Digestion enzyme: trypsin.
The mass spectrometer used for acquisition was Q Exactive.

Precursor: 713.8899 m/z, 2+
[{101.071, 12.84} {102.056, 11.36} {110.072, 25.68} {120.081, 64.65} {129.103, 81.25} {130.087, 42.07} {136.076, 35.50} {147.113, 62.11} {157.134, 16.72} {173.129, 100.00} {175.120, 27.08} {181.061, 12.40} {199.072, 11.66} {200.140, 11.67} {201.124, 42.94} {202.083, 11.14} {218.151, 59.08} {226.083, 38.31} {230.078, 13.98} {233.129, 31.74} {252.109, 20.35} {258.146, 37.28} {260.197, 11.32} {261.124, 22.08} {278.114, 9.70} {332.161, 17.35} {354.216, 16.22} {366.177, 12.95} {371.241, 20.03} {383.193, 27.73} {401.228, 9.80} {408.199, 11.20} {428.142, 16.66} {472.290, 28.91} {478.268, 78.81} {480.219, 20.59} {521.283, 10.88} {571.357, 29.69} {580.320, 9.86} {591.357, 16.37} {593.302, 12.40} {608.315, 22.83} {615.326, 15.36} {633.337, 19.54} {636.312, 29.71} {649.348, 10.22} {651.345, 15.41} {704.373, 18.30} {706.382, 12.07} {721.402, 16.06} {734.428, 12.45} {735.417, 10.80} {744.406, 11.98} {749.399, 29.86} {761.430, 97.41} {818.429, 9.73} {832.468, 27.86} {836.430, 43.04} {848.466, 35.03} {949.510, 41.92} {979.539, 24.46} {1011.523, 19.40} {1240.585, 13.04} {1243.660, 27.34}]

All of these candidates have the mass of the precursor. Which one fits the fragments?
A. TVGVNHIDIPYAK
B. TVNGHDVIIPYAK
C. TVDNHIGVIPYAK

Answer A: TVGVNHIDIPYAK. Compare the matched b and y ions: 11 for A, 7 for B and 7 for C.

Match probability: 0.99
Interpreted peaks:
| m/z | ion |
|---|---|
| 110.072 | immonium H |
| 129.103 | y1-H2O |
| 130.087 | y1-NH3 |
| 136.076 | immonium Y |
| 147.113 | y1 |
| 173.129 | a2 |
| 200.140 | y2-H2O |
| 201.124 | b2 |
| 218.151 | y2 |
| 258.146 | b3 |
| 332.161 | int PYA |
| 366.177 | int HID |
| 401.228 | y7-H2O(2+) |
| 408.199 | int GVNH |
| 478.268 | y4 |
| 480.219 | int NHID |
| 580.320 | a6 |
| 591.357 | y5 |
| 608.315 | b6 |
| 704.373 | b7-NH3 |
| 706.382 | y6 |
| 721.402 | b7 |
| 836.430 | b8 |
| 949.510 | b9 |